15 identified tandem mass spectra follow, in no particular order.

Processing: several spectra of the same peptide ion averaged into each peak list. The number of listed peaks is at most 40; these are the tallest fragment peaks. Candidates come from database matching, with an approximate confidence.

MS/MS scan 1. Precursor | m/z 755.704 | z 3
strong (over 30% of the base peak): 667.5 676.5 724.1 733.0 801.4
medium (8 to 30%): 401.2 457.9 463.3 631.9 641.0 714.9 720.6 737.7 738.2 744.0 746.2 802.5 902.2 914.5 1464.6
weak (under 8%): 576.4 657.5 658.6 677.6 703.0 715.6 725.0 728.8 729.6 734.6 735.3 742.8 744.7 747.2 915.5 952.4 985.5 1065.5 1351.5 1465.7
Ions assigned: 463.3 y3, 576.4 y4, 801.4 y6, 401.2 y6++, 914.5 y7, 457.9 y7++, 985.5 y8, 657.5 y11++, 735.3 y13++, 952.4 b11, 1065.5 b12, 641.0 b14++, 1351.5 b15, 676.5 b15++, 1464.6 b16, 733.0 b16++, 902.2 b19++, 631.9 b14-H2O++, 667.5 b15-H2O++, 724.1 b16-H2O++, 802.5 y6 isotope, 915.5 y7 isotope, 1465.7 b16 isotope
Ranking:
#1 M(ox)GSTGSSATGVINTALPQLC(cam)QR - high, 90%
PTMs: oxidation on M1 and carbamidomethylation on C20
Monoisotopic mass: 2264.0889 Da
Matched intensity: 79%
Source protein: Tryptophan synthase (trp2, O13831)
Protein positions: 181-202
Protein's organism: Schizosaccharomyces pombe

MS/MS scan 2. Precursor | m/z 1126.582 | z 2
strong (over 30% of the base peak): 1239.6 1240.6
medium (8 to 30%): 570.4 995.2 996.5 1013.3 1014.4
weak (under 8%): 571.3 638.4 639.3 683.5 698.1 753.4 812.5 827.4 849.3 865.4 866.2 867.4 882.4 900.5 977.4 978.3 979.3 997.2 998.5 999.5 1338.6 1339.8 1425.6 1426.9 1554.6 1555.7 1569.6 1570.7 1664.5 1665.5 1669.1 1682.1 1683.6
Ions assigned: 570.4 y5, 683.5 y6, 812.5 y7, 998.5 y8, 1239.6 y11, 1338.6 y12, 1425.6 y13, 1554.6 y14, 827.4 b7, 1013.3 b9, 1569.6 b14, 995.2 b9-H2O, 996.5 b9-NH3, 571.3 y5 isotope, 999.5 y8 isotope, 1014.4 b9 isotope, 1240.6 y11 isotope, 1555.7 y14 isotope, 1570.7 b14 isotope
Ranking:
#1 LENIDIESVPGSWELPQGIR - high, 90%
PTMs: none
Monoisotopic mass: 2251.1485 Da
Matched intensity: 80%
Source protein: 6,7-dimethyl-8-ribityllumazine synthase (rib4, Q9UUB1)
Protein positions: 51-70
Protein's organism: Schizosaccharomyces pombe

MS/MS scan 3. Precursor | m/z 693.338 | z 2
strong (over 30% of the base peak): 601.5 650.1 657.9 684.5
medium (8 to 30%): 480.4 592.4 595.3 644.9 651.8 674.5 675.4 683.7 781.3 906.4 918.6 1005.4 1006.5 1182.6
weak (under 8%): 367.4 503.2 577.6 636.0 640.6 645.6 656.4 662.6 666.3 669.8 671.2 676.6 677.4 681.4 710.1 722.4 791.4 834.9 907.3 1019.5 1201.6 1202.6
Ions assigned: 367.4 y3, 480.4 y4, 595.3 y5, 781.3 y7, 918.6 y8, 1005.4 y9, 503.2 y9++, 1201.6 y11, 601.5 y11++, 644.9 y12++, 791.4 b8, 906.4 b9, 1019.5 b10, 1182.6 b11, 684.5 precursor-H2O++, 907.3 b9 isotope, 1006.5 y9 isotope, 1202.6 y11 isotope
Ranking:
#1 PSPVSHADDLYGK - very high, 99%
PTMs: none
Monoisotopic mass: 1384.6623 Da
Matched intensity: 57%
Source protein: Large ribosomal subunit protein uL1B (rpl101, O74836)
Protein positions: 134-146
Protein's organism: Schizosaccharomyces pombe

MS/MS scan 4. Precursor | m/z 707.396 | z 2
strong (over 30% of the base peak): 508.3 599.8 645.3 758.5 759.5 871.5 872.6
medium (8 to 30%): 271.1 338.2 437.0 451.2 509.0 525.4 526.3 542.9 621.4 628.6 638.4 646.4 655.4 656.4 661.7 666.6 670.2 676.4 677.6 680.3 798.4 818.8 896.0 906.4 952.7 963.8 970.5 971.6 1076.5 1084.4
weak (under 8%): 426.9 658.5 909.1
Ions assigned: 338.2 y2, 451.2 y3, 508.3 y4, 645.3 y5, 758.5 y6, 871.5 y7, 970.5 y8, 1084.4 y9, 542.9 y9++, 599.8 y10++, 906.4 b8, 1076.5 b10, 426.9 b4-NH3, 525.4 b5-H2O, 526.3 b5-NH3, 638.4 b6-H2O, 646.4 y5 isotope, 759.5 y6 isotope, 872.6 y7 isotope, 971.6 y8 isotope
Ranking:
#1 SEINVLLHGIYR - very high, 99%
PTMs: none
Monoisotopic mass: 1412.7776 Da
Matched intensity: 73%
Source protein: Tetratricopeptide repeat protein 1 (tpr1, O42668)
Protein positions: 135-146
Protein's organism: Schizosaccharomyces pombe

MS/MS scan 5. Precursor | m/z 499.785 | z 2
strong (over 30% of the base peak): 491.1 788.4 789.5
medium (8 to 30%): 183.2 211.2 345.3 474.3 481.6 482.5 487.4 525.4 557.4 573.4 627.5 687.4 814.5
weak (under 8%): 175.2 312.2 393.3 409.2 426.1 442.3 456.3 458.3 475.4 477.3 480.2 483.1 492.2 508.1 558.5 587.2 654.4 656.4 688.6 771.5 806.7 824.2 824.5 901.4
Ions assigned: 175.2 y1, 345.3 y3, 474.3 y4, 573.4 y5, 687.4 y6, 788.4 y7, 901.4 y8, 211.2 b2, 312.2 b3, 525.4 b5, 654.4 b6, 824.5 b8, 456.3 y4-H2O, 771.5 y7-NH3, 442.3 y8-H2O++, 409.2 b4-NH3, 183.2 a2, 491.1 precursor-H2O++, 475.4 y4 isotope, 688.6 y6 isotope, 789.5 y7 isotope
Ranking:
#1 PITNVEAVR - very high, 99%
PTMs: none
Monoisotopic mass: 997.5556 Da
Matched intensity: 75%
Source protein: Probable 5-methyltetrahydropteroyltriglutamate--homocysteine methyltransferase (met26, Q9UT19)
Protein positions: 396-404
Protein's organism: Schizosaccharomyces pombe

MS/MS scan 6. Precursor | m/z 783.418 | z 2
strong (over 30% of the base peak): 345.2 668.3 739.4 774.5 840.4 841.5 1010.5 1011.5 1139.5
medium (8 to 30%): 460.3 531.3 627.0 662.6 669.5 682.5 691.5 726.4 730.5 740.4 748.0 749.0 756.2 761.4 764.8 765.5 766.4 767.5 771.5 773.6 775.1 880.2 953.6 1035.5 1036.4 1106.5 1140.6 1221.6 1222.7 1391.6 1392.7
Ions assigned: 345.2 y3, 460.3 y4, 531.3 y5, 668.3 y6, 739.4 y7, 840.4 y8, 953.6 y9, 1010.5 y10, 1139.5 y11, 627.0 y12++, 691.5 y13++, 726.4 b7, 1035.5 b10, 1106.5 b11, 1221.6 b12, 1391.6 b14, 682.5 y13-H2O++, 774.5 precursor-H2O++, 740.4 y7 isotope, 841.5 y8 isotope, 1011.5 y10 isotope, 1036.4 b10 isotope, 1140.6 y11 isotope, 1222.7 b12 isotope, 1392.7 b14 isotope
Ranking:
#1 LAELEGLTAHADAVR - very high, 99%
PTMs: none
Monoisotopic mass: 1564.8209 Da
Matched intensity: 78%
Source protein: Histidinol dehydrogenase (his2, Q9P777)
Protein positions: 419-433
Protein's organism: Schizosaccharomyces pombe

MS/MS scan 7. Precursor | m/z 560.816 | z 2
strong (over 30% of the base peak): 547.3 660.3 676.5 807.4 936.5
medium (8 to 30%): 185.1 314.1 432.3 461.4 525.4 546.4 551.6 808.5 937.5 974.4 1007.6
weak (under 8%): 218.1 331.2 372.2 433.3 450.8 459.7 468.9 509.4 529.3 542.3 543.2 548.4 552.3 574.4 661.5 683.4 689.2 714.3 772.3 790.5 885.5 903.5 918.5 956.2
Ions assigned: 218.1 y2, 331.2 y3, 432.3 y4, 547.3 y5, 660.3 y6, 807.4 y7, 936.5 y8, 468.9 y8++, 1007.6 y9, 185.1 b2, 314.1 b3, 461.4 b4, 574.4 b5, 689.2 b6, 903.5 b8, 974.4 b9, 529.3 y5-H2O, 918.5 y8-H2O, 772.3 b7-H2O, 885.5 b8-H2O, 546.4 a5, 551.6 precursor-H2O++, 548.4 y5 isotope, 808.5 y7 isotope, 937.5 y8 isotope
Ranking:
#1 LAEFIDTLAK - very high, 99%
PTMs: none
Monoisotopic mass: 1119.6176 Da
Matched intensity: 84%
Source protein: Pterin-4-alpha-carbinolamine dehydratase (omt2, O42658)
Protein positions: 85-94
Protein's organism: Schizosaccharomyces pombe

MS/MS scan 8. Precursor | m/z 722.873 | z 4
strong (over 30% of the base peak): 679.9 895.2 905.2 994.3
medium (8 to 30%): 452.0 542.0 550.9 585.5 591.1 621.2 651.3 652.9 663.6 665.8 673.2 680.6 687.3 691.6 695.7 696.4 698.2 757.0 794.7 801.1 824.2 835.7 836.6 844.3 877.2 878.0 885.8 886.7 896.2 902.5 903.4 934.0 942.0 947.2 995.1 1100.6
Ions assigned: 621.2 y6, 902.5 y9, 452.0 y9++, 1100.6 y11, 550.9 y11++, 652.9 y20+++, 801.1 b15++, 895.2 b17++, 994.3 b19++, 757.0 b22+++, 905.2 b26+++, 903.4 y9 isotope
Ranking:
#1 LNLPLREPHGSTGPMSTPTPALNSSRSA - high, 90%
PTMs: none
Monoisotopic mass: 2887.4610 Da
Matched intensity: 44%
Source protein: Respiratory supercomplex factor 2 homolog C1565.01 (rcf2, Q9P3B2)
Protein positions: 215-242
Protein's organism: Schizosaccharomyces pombe

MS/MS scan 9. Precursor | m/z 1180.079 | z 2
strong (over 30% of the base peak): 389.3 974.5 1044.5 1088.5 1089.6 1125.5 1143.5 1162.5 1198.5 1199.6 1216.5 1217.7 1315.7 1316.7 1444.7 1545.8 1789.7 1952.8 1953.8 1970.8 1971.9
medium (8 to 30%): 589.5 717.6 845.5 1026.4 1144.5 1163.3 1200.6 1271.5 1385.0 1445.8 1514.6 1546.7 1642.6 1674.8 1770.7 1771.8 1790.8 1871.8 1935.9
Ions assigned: 389.3 y3, 589.5 y5, 717.6 y6, 845.5 y7, 974.5 y8, 1088.5 y9, 1216.5 y10, 1315.7 y11, 1444.7 y12, 1545.8 y13, 1674.8 y14, 1789.7 y15, 1044.5 b9, 1143.5 b10, 1271.5 b11, 1514.6 b13, 1642.6 b14, 1770.7 b15, 1871.8 b16, 1970.8 b17, 1026.4 b9-H2O, 1125.5 b10-H2O, 1952.8 b17-H2O, 1089.6 y9 isotope, 1144.5 b10 isotope, 1217.7 y10 isotope, 1316.7 y11 isotope, 1445.8 y12 isotope, 1546.7 y13 isotope, 1771.8 b15 isotope, 1790.8 y15 isotope, 1953.8 b17-H2O isotope, 1971.9 b17 isotope
Ranking:
#1 LEEVVDETEVQNEQQTVIEK - very high, 99%
PTMs: none
Monoisotopic mass: 2358.1438 Da
Matched intensity: 86%
Source protein: Mitochondrial import receptor subunit tom22 (tom22, O13813)
Protein positions: 4-23
Protein's organism: Schizosaccharomyces pombe

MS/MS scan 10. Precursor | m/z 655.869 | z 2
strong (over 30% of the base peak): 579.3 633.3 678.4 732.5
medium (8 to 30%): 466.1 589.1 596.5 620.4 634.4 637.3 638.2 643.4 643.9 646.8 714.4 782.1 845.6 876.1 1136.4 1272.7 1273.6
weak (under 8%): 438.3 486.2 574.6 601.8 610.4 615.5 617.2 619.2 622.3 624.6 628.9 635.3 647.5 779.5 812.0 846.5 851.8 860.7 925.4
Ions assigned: 633.3 y5, 732.5 y6, 845.6 y7, 466.1 b4, 579.3 b5, 678.4 b6, 779.5 b7, 1136.4 b10, 714.4 y6-H2O, 438.3 a4, 646.8 precursor-H2O++, 634.4 y5 isotope, 846.5 y7 isotope
Ranking:
#1 Q(pyro)QLLLVTEDLR - very high, 98%
PTMs: cyclisation to pyroglutamate on Q1
Monoisotopic mass: 1309.7242 Da
Matched intensity: 59%
Source protein: Nucleoporin alm1 (alm1, Q9UTK5)
Protein positions: 1046-1056
Protein's organism: Schizosaccharomyces pombe

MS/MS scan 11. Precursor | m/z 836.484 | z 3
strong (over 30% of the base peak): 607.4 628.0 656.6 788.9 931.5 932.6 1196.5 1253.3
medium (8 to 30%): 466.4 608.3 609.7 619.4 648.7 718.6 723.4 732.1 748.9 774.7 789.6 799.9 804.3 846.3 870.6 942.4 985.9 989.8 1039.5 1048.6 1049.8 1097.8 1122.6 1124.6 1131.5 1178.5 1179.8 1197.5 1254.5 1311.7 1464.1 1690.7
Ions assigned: 607.4 y5, 931.5 y8, 466.4 y8++, 628.0 y11++, 1311.7 y12, 656.6 y12++, 1048.6 y19++, 723.4 b7, 870.6 b8, 1097.8 b10, 1196.5 b11, 788.9 b15++, 846.3 b16++, 1131.5 b21++, 1124.6 y21-H2O++, 1122.6 b21-H2O++, 608.3 y5 isotope, 932.6 y8 isotope, 1197.5 b11 isotope
Ranking:
#1 QLGLPTIFNLVGPLLNPIPTYAR - high, 90%
PTMs: none
Monoisotopic mass: 2506.4312 Da
Matched intensity: 65%
Source protein: Anthranilate phosphoribosyltransferase (trp4, O60122)
Protein positions: 182-204
Protein's organism: Schizosaccharomyces pombe

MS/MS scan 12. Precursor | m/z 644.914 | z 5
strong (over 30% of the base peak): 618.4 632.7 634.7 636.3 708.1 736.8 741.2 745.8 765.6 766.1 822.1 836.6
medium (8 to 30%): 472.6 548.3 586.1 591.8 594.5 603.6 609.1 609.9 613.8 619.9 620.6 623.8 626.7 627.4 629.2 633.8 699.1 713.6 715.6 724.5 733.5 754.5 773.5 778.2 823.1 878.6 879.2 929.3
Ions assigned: 708.1 y11++, 765.6 y12++, 822.1 y13++, 878.6 y14++, 929.3 y15++, 619.9 y15+++, 733.5 b12++
Ranking:
#1 LEESQQHYDSFTILDERPLEEYHTLK - high, 90%
PTMs: none
Monoisotopic mass: 3219.5360 Da
Matched intensity: 24%
Source protein: ATP-dependent RNA helicase mtr4 (mtr4, O14232)
Protein positions: 673-698
Protein's organism: Schizosaccharomyces pombe

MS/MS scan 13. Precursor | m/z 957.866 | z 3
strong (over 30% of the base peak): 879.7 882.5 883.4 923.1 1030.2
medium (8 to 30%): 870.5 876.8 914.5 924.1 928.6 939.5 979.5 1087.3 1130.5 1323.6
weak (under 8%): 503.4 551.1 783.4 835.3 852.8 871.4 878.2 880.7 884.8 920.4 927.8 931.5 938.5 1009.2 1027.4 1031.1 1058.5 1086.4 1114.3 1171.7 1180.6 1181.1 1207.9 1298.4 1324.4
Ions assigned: 879.7 y16++, 923.1 y17++, 979.5 y18++, 1030.2 y19++, 1130.5 y21++, 1180.6 y22++, 1323.6 y25++, 882.5 y25+++, 920.4 y26+++, 914.5 b9, 928.6 y9-NH3, 870.5 y16-H2O++, 1171.7 y22-H2O++
Ranking:
#1 LLPSTTSLTISPETSEIRPYAAAAILR - high, 90%
PTMs: none
Monoisotopic mass: 2870.5753 Da
Matched intensity: 58%
Source protein: Phenylalanine--tRNA ligase beta subunit (frs1, O42849)
Protein positions: 88-114
Protein's organism: Schizosaccharomyces pombe

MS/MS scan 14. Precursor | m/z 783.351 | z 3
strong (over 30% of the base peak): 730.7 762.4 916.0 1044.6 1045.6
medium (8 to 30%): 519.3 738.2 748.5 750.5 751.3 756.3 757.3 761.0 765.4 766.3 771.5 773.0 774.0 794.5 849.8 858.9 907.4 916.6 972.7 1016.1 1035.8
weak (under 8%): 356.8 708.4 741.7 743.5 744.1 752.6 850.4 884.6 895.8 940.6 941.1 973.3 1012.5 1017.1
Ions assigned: 519.3 y5, 748.5 y7, 794.5 y14++, 858.9 y15++, 916.0 y16++, 972.7 y17++, 1016.1 y18++, 1044.6 y19++
Ranking:
#1 M(ox)IGSINESPIEEHM(ox)NDSPSTK - very high, 99%
PTMs: oxidation on M1 and oxidation on M14
Monoisotopic mass: 2347.0308 Da
Matched intensity: 38%
Source protein: Sexual differentiation process protein isp4 (isp4, P40900)
Protein positions: 1-21
Protein's organism: Schizosaccharomyces pombe

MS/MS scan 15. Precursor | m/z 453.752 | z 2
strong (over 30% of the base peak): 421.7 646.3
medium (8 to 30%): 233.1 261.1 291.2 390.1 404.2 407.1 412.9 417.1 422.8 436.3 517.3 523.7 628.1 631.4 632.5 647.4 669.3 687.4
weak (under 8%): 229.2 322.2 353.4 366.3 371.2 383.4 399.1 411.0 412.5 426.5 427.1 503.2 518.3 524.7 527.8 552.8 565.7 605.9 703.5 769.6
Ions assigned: 291.2 y3, 404.2 y4, 517.3 y5, 646.3 y6, 261.1 b2, 390.1 b3, 503.2 b4, 233.1 a2, 518.3 y5 isotope, 647.4 y6 isotope
Ranking:
#1 M(ox)IELLSGK - very high, 99%
PTMs: oxidation on M1
Monoisotopic mass: 905.4892 Da
Matched intensity: 34%
Source protein: DNA-directed RNA polymerase III subunit RPC2 (rpc2, Q10233)
Protein positions: 974-981
Protein's organism: Schizosaccharomyces pombe

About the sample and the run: Material from Schizosaccharomyces pombe was analysed. Fragment ions were generated by CID. Expect fragment mass errors of up to 0.5 m/z.